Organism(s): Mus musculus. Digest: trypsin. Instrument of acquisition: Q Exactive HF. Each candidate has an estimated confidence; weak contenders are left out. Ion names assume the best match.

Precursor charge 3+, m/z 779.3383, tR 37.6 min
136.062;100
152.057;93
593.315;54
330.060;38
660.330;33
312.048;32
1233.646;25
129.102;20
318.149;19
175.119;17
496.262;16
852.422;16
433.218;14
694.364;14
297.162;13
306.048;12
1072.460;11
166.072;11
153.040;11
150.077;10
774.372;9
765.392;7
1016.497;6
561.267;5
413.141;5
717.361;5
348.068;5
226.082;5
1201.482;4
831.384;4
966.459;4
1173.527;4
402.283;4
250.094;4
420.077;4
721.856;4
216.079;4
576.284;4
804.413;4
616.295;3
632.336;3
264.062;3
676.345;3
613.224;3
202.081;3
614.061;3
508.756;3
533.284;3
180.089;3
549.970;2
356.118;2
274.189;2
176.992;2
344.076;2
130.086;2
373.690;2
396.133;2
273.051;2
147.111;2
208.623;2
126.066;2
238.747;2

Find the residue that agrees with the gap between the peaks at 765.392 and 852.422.
Gap: 87.030 | Match: serine (S) | Residue mass: 87.032

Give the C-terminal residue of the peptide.
R (arginine).

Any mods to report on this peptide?
Yes. Mods: phosphorylation on S10.

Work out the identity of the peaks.
175.119 = y1 | 496.262 = y4 | 593.315 = y5 | 297.162 = y5^2 | 694.364 = y6 | 765.392 = y7 | 852.422 = y8 | 561.267 = b5 | 660.330 = b6 | 717.361 = b7 | 774.372 = b8 | 831.384 = b9 | 576.284 = y5-17 | 676.345 = y6-18 | 1072.460 = b12-98 | 632.336 = a6

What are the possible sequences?
1. RESSTVGGGS(ph)GDEANSATPPSHR: 0.99

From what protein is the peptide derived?
Zinc finger and BTB domain-containing protein 22 (Zbtb22, Q9Z0G7), residues 593 to 615.

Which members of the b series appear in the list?
b5, b6, b7, b8 and b9.

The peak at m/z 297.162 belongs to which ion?
mz=297.162; ion=y5^2; description=the last 5 residues (PPSHR), charge 2+

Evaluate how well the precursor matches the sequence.
Error in ppm: +4.5 (calculated m/z 779.3348).